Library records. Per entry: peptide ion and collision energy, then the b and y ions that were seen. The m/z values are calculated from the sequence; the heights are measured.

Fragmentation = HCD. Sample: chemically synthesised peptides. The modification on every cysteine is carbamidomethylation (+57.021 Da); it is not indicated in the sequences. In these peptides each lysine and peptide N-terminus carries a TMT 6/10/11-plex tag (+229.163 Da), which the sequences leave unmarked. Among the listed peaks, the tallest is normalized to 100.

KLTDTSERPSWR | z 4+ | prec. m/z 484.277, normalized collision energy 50
Mz 175.119 Int 100 y1
Mz 545.283 Int 91 y4
Mz 458.797 Int 73 b4^2
Mz 294.218 Int 30 b1^2
Mz 448.230 Int 28 y3
Mz 350.760 Int 15 b2^2
Mz 361.198 Int 15 y2
Mz 401.284 Int 15 b3^2
Mz 509.757 Int 11 y8^2
Mz 351.196 Int 8 y5^2
Mz 509.321 Int 7 b5^2
Mz 273.145 Int 5 y4^2
Mz 587.428 Int 5 b1
Mz 552.837 Int 4 b6^2
Mz 415.717 Int 3 y6^2
Mz 459.233 Int 3 y7^2
Mz 916.587 Int 3 b4
Mz 617.358 Int 2 b7^2
Mz 674.336 Int 2 y11^2
Mz 412.199 Int 1 y10^3
Mz 695.409 Int 1 b8^2
Mz 701.384 Int 1 y5

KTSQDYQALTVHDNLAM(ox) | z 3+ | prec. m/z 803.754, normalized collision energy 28
Mz 509.800 Int 100 b5^2
Mz 690.880 Int 77 b8^2
Mz 655.361 Int 63 b7^2
Mz 747.422 Int 63 b9^2
Mz 797.946 Int 60 b10^2
Mz 166.053 Int 31 y1
Mz 237.090 Int 29 y2
Mz 591.332 Int 23 b6^2
Mz 847.480 Int 23 b11^2
Mz 716.303 Int 17 y6
Mz 973.523 Int 17 b13^2
Mz 1030.544 Int 14 b14^2
Mz 1122.605 Int 14 b16^2
Mz 916.009 Int 11 b12^2
Mz 1087.086 Int 11 b15^2
Mz 350.174 Int 9 y3
Mz 1100.541 Int 9 y10
Mz 388.258 Int 6 b3^2
Mz 452.287 Int 6 b4^2
Mz 464.217 Int 6 y4
Mz 815.372 Int 6 y7
Mz 1018.593 Int 6 b5
Mz 1029.503 Int 6 y9
Mz 1391.662 Int 6 y12
Mz 294.218 Int 3 b1^2
Mz 579.244 Int 3 y5
Mz 587.428 Int 3 b1

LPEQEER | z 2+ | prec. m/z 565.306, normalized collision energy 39
Mz 787.358 Int 100 y6
Mz 343.254 Int 91 b1
Mz 304.162 Int 63 y2
Mz 175.119 Int 55 y1
Mz 569.350 Int 28 b3
Mz 826.451 Int 27 b5
Mz 561.263 Int 20 y4
Mz 697.408 Int 18 b4
Mz 955.493 Int 12 b6
Mz 394.183 Int 4 y6^2
Mz 433.204 Int 3 y3
Mz 440.307 Int 3 b2
Mz 690.305 Int 3 y5

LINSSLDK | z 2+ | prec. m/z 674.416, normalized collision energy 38
Mz 376.276 Int 100 y1
Mz 343.254 Int 90 b1
Mz 456.338 Int 33 b2
Mz 570.381 Int 19 b3
Mz 972.556 Int 19 b7
Mz 892.494 Int 18 y6
Mz 1005.578 Int 17 y7
Mz 491.303 Int 16 y2
Mz 778.451 Int 12 y5
Mz 691.419 Int 10 y4
Mz 604.387 Int 9 y3
Mz 657.413 Int 9 b4
Mz 744.445 Int 9 b5
Mz 857.529 Int 5 b6